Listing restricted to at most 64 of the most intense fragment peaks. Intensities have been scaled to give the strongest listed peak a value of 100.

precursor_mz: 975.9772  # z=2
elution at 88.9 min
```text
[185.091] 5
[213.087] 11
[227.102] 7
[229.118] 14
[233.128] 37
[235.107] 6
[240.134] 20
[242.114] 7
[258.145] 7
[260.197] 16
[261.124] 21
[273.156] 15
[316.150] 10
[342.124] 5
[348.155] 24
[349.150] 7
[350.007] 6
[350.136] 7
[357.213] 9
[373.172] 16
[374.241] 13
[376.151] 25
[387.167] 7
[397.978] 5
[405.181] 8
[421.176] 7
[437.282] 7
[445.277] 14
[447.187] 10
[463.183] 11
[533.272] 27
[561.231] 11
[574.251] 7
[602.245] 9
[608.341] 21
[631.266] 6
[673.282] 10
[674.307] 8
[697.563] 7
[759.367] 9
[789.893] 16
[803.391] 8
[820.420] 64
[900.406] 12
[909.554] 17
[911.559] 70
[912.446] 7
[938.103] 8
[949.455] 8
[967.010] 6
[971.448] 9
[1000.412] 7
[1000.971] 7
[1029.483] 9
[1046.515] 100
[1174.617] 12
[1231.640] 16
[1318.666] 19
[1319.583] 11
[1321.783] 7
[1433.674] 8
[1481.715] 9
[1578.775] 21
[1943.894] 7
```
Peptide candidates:
* GSIDPYSGKPEPDYANLK - confident, 99%
Modifications: none
Calculated monoisotopic mass: 1949.9371 Da
Share of listed intensity explained: 72%
Bonds covered: 13 of 17
Source protein: Adenylylsulfate reductase, beta subunit (aspB, Q8KE28)
Taxon: Chlorobaculum tepidum
Fragment ions:
```text
[185.091] 5 <internal DP-CO>
[213.087] 11 <internal DP>
[227.102] 7 <internal PE>
[229.118] 14 <internal ID>
[233.128] 37 <internal PY-CO>
[235.107] 6 <internal YA>
[240.134] 20 <b3-H2O>
[242.114] 7 <none>
[258.145] 7 <b3>
[260.197] 16 <y2>
[261.124] 21 <internal PY>
[273.156] 15 <internal SGK>
[316.150] 10 <internal SID>
[342.124] 5 <none>
[348.155] 24 <internal PYS>
[349.150] 7 <internal YAN>
[350.007] 6 <none>
[350.136] 7 <internal DYA>
[357.213] 9 <y3-NH3>
[373.172] 16 <b4>
[374.241] 13 <y3>
[376.151] 25 <internal DPY>
[387.167] 7 <none>
[397.978] 5 <none>
[405.181] 8 <none>
[421.176] 7 <none>
[437.282] 7 <none>
[445.277] 14 <y4>
[447.187] 10 <internal PDYA>
[463.183] 11 <internal DPYS>
[533.272] 27 <internal PYSGK>
[561.231] 11 <internal PDYAN>
[574.251] 7 <none>
[602.245] 9 <internal PEPDY>
[608.341] 21 <y5>
[631.266] 6 <none>
[673.282] 10 <internal PEPDYA>
[674.307] 8 <none>
[697.563] 7 <none>
[759.367] 9 <none>
[789.893] 16 <y14++>
[803.391] 8 <y7-NH3>
[820.420] 64 <y7>
[900.406] 12 <none>
[909.554] 17 <none>
[911.559] 70 <none>
[912.446] 7 <none>
[938.103] 8 <none>
[949.455] 8 <y8>
[967.010] 6 <none>
[971.448] 9 <none>
[1000.412] 7 <none>
[1000.971] 7 <none>
[1029.483] 9 <y9-NH3>
[1046.515] 100 <y9>
[1174.617] 12 <y10>
[1231.640] 16 <y11>
[1318.666] 19 <y12>
[1319.583] 11 <none>
[1321.783] 7 <none>
[1433.674] 8 <none>
[1481.715] 9 <y13>
[1578.775] 21 <y14>
[1943.894] 7 <none>
```

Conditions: Species of origin: Chlorobaculum tepidum TLS. Recorded for this sample: material: whole cell lysate; time: 40 hours post incubation. The protein sample was treated with trypsin for digestion. The experiment used HCD for fragmentation.